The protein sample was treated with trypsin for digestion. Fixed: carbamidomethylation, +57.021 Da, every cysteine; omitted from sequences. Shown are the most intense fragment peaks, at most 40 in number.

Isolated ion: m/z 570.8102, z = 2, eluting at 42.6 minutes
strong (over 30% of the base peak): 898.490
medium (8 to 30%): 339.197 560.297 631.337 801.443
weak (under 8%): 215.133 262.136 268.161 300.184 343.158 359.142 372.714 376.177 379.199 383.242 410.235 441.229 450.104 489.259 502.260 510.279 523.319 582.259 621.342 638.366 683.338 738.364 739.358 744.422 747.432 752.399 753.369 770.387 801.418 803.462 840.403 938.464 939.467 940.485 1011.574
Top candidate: ELPGIAALDNK, confident, 99%
Elemental formula: C50H85N13O17
Error: -11.2 ppm
Bonds covered: 8 of 10
Neutral mass: 1139.606 Da
Stretches of unproven order: D9-K11
Labelled peaks: y(3) 376.177, y(4) 489.259, y(5) 560.297, y(6) 631.337, y(7) 744.422, y(7) 2+ 372.714, y(8) 801.443, y(9) 898.490, y(10) 1011.574, b(5) 510.279, y(9)-NH3 2+ 441.229, b(4)-H2O 379.199, b(8)-H2O 747.432, a(2) 215.133, internal-LPG 268.161, internal-PGIA 339.197, internal-LDN 343.158, internal-PGIAA 410.235, internal-PGIAAL 523.319